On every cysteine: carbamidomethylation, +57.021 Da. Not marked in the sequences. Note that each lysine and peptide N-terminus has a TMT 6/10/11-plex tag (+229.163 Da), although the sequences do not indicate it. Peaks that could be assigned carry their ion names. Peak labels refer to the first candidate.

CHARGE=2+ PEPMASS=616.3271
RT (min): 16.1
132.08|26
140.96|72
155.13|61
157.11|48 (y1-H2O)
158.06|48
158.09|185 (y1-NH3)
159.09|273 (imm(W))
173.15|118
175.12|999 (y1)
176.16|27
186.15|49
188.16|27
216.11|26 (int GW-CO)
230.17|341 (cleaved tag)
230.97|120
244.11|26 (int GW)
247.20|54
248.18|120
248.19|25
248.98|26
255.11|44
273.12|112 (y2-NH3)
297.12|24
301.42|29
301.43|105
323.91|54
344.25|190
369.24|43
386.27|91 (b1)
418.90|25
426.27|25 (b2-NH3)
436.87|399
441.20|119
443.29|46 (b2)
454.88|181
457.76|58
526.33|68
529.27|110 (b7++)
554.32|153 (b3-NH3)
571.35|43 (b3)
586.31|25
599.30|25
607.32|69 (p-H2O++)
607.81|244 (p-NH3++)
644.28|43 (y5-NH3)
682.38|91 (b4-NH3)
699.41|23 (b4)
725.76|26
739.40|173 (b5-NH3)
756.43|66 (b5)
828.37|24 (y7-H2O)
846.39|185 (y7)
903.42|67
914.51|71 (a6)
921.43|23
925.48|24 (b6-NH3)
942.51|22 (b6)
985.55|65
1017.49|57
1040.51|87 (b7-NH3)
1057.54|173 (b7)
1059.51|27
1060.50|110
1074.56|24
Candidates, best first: {"RGQQGWDR": "firm"}
Formula: C49[13C]4H83N18[15N]O15 | Error: -2.0 ppm | Intensity explained: 60% | Bond coverage: 7 of 7 | From protein: Citron Rho-interacting kinase (Cit, P49025) | Organism: Mus musculus | Precursor neutral mass: 1230.640 Da | Order not fixed by the main ion series: none

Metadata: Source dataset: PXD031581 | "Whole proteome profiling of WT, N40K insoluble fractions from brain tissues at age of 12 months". Organism of origin: Mus musculus. Experimental condition: run type: fraction series; material: hippocampus; time: 12 months of age; extract: RIPA-insoluble fraction (8 M urea, 2% SDS); tmt mix: wild type and N40K transgenic; fraction: 29. Proteins were cut into peptides with trypsin. Acquired on Q Exactive HF with HCD.